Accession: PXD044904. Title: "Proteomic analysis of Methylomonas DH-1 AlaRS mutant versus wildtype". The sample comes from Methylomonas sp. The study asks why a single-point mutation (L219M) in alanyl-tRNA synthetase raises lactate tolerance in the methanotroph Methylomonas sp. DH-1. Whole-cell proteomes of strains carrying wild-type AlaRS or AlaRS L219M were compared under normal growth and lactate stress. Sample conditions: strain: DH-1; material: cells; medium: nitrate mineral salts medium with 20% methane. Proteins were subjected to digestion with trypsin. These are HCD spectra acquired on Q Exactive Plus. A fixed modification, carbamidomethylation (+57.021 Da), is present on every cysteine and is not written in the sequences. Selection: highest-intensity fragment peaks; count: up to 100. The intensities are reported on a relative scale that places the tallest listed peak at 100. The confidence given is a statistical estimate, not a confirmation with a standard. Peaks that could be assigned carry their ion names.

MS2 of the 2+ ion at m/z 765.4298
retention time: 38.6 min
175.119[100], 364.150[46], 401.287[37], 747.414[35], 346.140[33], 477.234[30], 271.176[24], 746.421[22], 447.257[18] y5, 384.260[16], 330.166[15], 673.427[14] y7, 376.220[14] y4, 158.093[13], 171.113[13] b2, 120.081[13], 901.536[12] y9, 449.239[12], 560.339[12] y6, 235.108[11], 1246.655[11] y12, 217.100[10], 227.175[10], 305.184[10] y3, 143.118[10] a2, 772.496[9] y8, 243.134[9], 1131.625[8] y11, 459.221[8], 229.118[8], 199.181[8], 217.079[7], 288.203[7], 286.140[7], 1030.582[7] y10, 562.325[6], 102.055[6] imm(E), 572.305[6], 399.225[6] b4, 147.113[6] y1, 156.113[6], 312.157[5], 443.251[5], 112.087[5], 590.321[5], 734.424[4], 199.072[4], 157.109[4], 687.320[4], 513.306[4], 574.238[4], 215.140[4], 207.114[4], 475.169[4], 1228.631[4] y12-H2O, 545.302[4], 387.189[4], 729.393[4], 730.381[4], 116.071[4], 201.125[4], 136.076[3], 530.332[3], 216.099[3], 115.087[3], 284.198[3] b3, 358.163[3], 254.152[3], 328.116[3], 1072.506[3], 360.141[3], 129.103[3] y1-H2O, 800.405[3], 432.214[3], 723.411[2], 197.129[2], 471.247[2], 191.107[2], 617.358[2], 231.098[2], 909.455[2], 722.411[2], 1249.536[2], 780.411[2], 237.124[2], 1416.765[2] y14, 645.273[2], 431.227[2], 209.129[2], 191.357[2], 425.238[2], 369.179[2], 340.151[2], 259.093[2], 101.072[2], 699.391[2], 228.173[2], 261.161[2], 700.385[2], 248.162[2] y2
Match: LGIDTEEVLLAAGTK, 0.60; alternatively LGIDTEEVLIAAGTK, 0.30